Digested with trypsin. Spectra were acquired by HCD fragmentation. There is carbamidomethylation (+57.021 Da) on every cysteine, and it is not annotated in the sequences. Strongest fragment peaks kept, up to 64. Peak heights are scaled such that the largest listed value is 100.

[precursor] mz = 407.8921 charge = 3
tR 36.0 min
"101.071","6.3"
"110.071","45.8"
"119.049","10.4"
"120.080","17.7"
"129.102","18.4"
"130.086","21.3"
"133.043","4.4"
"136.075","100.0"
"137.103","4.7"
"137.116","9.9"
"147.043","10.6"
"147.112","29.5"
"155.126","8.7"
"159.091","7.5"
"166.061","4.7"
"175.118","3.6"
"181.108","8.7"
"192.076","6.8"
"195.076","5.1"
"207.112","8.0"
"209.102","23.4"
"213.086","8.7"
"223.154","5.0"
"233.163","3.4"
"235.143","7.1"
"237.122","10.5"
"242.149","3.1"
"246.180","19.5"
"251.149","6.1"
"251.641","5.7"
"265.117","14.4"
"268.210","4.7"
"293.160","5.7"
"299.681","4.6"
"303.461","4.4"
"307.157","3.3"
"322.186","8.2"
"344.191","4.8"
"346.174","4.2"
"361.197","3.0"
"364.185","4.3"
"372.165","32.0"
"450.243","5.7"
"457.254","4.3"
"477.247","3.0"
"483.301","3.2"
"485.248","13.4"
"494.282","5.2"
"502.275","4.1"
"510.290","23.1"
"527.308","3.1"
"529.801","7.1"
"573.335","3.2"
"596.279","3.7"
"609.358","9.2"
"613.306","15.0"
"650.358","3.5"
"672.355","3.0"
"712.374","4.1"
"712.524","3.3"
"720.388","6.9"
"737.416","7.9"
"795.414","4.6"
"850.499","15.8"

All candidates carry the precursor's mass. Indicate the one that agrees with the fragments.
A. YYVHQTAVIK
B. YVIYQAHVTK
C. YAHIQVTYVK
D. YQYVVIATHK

It's C: YAHIQVTYVK.

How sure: 99%
Peak identities:
mz,ion
101.07,imm. Q
110.07,imm. H
129.10,y1-H2O
130.09,y1-NH3
136.08,imm. Y
147.11,y1
181.11,AH-CO internal
207.11,a2
209.10,AH internal
223.15,HI-CO internal
237.12,TY-CO internal
242.15,IQ internal
246.18,y2
251.15,HI internal
265.12,TY internal
307.16,b5^2+
322.19,AHI internal
346.17,VTY-H2O internal
364.19,VTY internal
372.17,b3
450.24,AHIQ internal
457.25,a4
485.25,b4
494.28,y8^2+
510.29,y4
529.80,y9^2+
596.28,b5-NH3
609.36,y5
613.31,b5
712.37,b6
720.39,y6-NH3
737.42,y6
795.41,b7-H2O
850.50,y7